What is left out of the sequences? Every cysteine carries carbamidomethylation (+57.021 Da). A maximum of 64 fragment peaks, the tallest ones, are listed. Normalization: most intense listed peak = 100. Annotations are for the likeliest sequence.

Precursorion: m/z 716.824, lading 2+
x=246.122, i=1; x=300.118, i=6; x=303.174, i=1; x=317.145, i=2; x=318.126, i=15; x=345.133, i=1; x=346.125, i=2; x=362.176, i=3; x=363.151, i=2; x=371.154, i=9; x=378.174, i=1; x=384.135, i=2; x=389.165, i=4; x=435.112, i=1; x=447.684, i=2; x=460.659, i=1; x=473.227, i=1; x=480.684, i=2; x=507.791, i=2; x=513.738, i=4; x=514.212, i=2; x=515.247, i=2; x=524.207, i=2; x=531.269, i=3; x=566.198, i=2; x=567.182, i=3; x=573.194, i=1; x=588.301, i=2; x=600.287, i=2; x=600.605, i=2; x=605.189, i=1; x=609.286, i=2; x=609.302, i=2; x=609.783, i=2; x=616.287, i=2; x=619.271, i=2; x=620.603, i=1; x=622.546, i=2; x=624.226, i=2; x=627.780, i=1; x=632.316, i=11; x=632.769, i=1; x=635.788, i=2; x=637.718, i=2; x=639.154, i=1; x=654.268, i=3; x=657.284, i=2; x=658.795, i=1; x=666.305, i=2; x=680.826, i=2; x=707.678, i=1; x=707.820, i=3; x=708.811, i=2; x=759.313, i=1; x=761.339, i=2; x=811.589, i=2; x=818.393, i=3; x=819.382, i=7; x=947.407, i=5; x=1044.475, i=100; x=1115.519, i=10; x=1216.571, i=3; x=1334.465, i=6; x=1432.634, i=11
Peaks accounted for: 303.174 (y2 +QR), 531.269 (y4 +PM), 632.316 (y5 +T), 818.393 (y7 +GE), 947.407 (y8 +E), 1044.475 (y9 +P), 1115.519 (y10 +A), 1216.571 (y11 +T), 666.305 (y12++ +D), 318.126 (b3 +TDT), 389.165 (b4 +A), 513.738 (y9-H2O++), 657.284 (y12-H2O++), 300.118 (b3-H2O), 371.154 (b4-H2O), 654.268 (b7-H2O), 707.820 (parent-H2O++), 1432.634 (parent), 514.212 (int PEGET)
Candidates:
- TDTAPEGETPMQR	secure
Calculated monoisotopic mass: 1431.6300 Da; Intensity explained: 69%; Bond coverage: 9 of 12; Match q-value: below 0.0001; Taxon: Caulobacter vibrioides; Measured neutral mass: 1431.633 Da; Order not fixed by the main ion series: G7-E8, P10-M11, Q12-R13

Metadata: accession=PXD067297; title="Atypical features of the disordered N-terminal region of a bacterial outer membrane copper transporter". Origin (species): Caulobacter vibrioides NA1000. Experimental condition: strain: NA1000; medium: PYE. Digestion: trypsin. Mass spectrometer used: timsTOF Pro.